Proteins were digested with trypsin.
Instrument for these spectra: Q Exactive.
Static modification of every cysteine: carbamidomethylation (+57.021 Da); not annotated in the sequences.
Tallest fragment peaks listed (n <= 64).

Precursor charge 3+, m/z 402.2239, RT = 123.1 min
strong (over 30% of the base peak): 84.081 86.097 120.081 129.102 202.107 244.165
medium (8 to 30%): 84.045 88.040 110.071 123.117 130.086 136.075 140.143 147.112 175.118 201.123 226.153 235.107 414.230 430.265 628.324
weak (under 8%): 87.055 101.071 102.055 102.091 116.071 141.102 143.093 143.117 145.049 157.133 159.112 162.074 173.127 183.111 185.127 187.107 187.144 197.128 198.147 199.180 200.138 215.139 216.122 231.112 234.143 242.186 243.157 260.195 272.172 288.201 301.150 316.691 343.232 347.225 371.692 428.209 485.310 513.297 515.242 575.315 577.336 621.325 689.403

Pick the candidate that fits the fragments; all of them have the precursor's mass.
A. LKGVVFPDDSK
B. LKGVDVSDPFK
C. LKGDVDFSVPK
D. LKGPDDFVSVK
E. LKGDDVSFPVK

C, LKGDVDFSVPK. Tally of matched b and y ions: 3 for A, 3 for B, 9 for C, 2 for D and 6 for E.

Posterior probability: 0.99
Fragment annotation:
84.081  imm(K-NH3)
86.097  imm(L/I)
88.040  imm(D)
120.081  imm(F)
129.102  y1-H2O
130.086  y1-NH3
141.102  b3-H2O^2
147.112  y1
159.112  internal-SV-CO
187.107  internal-SV
197.128  internal-VP
226.153  y2-H2O
235.107  internal-FS
242.186  b2
244.165  y2
301.150  internal-KGD
343.232  y3
414.230  b4
430.265  y4
485.310  a5
513.297  b5
577.336  y5
628.324  b6